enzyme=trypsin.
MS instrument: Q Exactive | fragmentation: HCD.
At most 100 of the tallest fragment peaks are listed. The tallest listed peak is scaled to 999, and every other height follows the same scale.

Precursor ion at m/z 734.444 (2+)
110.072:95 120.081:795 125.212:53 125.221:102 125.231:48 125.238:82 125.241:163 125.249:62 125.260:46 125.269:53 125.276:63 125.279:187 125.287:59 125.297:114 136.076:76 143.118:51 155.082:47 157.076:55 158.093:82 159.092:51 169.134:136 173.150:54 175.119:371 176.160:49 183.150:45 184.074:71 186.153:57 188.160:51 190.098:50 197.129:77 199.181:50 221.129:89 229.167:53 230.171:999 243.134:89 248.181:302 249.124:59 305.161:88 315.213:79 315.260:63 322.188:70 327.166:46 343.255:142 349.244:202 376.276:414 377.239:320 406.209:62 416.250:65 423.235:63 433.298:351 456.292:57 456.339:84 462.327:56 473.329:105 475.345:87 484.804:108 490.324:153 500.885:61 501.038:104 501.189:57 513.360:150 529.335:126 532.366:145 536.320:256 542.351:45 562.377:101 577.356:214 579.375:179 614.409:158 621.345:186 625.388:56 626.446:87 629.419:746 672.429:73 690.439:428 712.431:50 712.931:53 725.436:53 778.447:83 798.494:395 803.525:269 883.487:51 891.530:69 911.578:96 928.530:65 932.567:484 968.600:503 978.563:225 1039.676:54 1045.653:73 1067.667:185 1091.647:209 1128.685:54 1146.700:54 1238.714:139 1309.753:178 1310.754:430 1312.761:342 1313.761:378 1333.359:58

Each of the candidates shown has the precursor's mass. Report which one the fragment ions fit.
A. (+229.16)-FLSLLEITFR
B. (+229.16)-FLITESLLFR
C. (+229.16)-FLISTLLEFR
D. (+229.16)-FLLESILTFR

Answer: A ((+229.16)-FLSLLEITFR). b and y ion matches: 16 for A, 7 for B, 9 for C and 11 for D.

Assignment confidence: 99%
Fragment assignments: 175.119 (y1 +R), 322.188 (y2 +F), 423.235 (y3 +T), 536.320 (y4 +I), 778.447 (y6 +LE), 891.530 (y7 +L), 978.563 (y8 +S), 1091.647 (y9 +L), 377.239 (b1 +(+229.16)-F), 490.324 (b2 +L), 577.356 (b3 +S), 690.439 (b4 +L), 803.525 (b5 +L), 932.567 (b6 +E), 1045.653 (b7 +I), 1146.700 (b8 +T), 158.093 (y1-NH3), 305.161 (y2-NH3), 406.209 (y3-NH3), 672.429 (b4-H2O), 1128.685 (b8-H2O), 349.244 (a1), 462.327 (a2), 725.436 (p-H2O²⁺), 120.081 (F immonium), 230.171 (intact tag)